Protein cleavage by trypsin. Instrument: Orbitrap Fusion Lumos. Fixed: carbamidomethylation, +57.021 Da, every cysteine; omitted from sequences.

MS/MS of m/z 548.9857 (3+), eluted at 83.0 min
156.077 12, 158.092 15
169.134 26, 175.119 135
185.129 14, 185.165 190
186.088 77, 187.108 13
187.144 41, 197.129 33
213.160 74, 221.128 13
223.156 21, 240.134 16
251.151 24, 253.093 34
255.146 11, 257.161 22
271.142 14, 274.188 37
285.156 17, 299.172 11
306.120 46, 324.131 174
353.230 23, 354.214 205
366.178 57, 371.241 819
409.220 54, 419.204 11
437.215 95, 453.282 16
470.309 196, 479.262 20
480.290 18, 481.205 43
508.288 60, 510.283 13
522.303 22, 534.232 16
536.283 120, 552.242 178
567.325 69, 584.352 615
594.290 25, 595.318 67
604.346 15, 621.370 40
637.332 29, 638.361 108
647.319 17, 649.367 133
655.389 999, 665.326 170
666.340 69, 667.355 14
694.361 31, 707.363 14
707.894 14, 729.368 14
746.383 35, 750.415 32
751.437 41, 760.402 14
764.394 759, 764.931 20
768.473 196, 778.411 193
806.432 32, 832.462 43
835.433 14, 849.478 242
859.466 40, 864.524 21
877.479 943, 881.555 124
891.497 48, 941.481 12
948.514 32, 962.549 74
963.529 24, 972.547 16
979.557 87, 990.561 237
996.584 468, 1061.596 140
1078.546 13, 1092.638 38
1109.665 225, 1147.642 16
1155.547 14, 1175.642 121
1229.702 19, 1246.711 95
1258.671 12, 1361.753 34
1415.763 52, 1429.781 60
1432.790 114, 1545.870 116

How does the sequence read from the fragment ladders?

Neutral precursor mass: 1643.935 Da, from m/z 548.9857 at charge 3+.

We read the y series from the C-terminus, starting from water plus a proton (19.018):
y1 175.119: +156.101 = R
y2 274.188: +99.069 = V
y3 371.241: +97.053 = P
y4 470.309: +99.068 = V
y5 584.352: +114.043 = N
y6 655.389: +71.037 = A
y7 768.473: +113.084 = L/I
y8 881.555: +113.082 = L/I
y9 996.584: +115.029 = D
y10 1109.665: +113.081 = L/I
y12 1361.753: +252.088 = a mass that would fit D + H
y13 1432.790: +71.037 = A
y14 1545.870: +113.080 = L/I
What is left from the last y ion to MH+: 99.07 = V

b-ion series, N-terminus onward, starting at 1.007 (a proton):
b2 213.160: +212.153 = a mass that would fit L/I + V
b? 536.283: +323.123 = a mass that would fit H + W
b? 649.367: +113.084 = L/I
b? 764.394: +115.027 = D
b? 877.479: +113.085 = L/I
b? 990.561: +113.082 = L/I
b? 1061.596: +71.035 = A
b? 1175.642: +114.046 = N

Together the steps give VLA{252.088}LDLLANVPVR, with each open stretch written as its mass. Each L may be isoleucine.

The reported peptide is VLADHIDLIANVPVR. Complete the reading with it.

252.088 = DH (calculated 252.086)
Total: 1643.936 Da calculated, 1643.935 Da from the precursor.

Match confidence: firm, 99%
Assigned peaks: 175.119 (y1); 274.188 (y2); 371.241 (y3); 470.309 (y4); 584.352 (y5); 655.389 (y6); 768.473 (y7); 881.555 (y8); 996.584 (y9); 1109.665 (y10); 1361.753 (y12); 1432.790 (y13); 1545.870 (y14); 213.160 (b2); 536.283 (b5); 649.367 (b6); 764.394 (b7); 877.479 (b8); 990.561 (b9); 1061.596 (b10); 1175.642 (b11); 158.092 (y1-17); 257.161 (y2-17); 353.230 (y3-18); 354.214 (y3-17); 453.282 (y4-17); 567.325 (y5-17); 638.361 (y6-17); 864.524 (y8-17); 979.557 (y9-17); 1092.638 (y10-17); 1229.702 (y11-17); 1415.763 (y13-17); 707.894 (y13-18^2); 764.931 (y14-17^2); 746.383 (b7-18); 859.466 (b8-18); 972.547 (b9-18); 522.303 (b10-18^2); 185.165 (a2); 508.288 (a5); 621.370 (a6); 849.478 (a8); 1147.642 (a11); 169.134 (int VP-28); 185.129 (int LA); 186.088 (int AN); 197.129 (int VP); 223.156 (int HI-28); 251.151 (int HI); 253.093 (int DH); 285.156 (int ANV); 299.172 (int IAN); 324.131 (int ADH); 366.178 (int DHI); 437.215 (int LADH); 479.262 (int HIDL); 481.205 (int DHID)